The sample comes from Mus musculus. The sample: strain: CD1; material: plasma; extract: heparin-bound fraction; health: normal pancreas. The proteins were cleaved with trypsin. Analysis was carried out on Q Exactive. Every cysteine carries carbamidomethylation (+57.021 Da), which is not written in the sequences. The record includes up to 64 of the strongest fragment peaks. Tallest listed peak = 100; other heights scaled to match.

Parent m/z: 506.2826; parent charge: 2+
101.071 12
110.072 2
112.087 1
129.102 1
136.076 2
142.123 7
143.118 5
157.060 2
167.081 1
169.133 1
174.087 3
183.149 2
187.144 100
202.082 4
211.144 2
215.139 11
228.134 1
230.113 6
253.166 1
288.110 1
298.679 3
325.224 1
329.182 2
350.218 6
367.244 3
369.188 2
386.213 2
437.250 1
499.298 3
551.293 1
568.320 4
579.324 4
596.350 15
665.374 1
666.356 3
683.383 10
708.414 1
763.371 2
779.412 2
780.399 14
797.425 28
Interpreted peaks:
230.113,y_2+
386.213,y_3+
499.298,y_4+
596.350,y_5+
298.679,y_5++
683.383,y_6+
797.425,y_7+
215.139,b_2+
329.182,b_3+
369.188,y_3-NH3+
579.324,y_5-NH3+
665.374,y_6-H2O+
666.356,y_6-NH3+
779.412,y_7-H2O+
780.399,y_7-NH3+
187.144,a_2+
174.087,int NS-CO
183.149,int PL-CO
202.082,int NS
211.144,int PL
228.134,int IN
367.244,int PLR
112.087,Imm-R-NH3
Proposed peptide: TINSPLRPN
Estimated confidence: very high, 99%
Other contenders: none
Chemical formula: C43H74N14O14 | Calculated monoisotopic mass: 1010.5509 Da | Mass error: -0.2 ppm | Intensity explained: 81% | Backbone bonds with an ion: 6 of 8 | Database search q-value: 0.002 | Precursor neutral mass: 1010.551 Da | Cleavage: one end was not made by the enzyme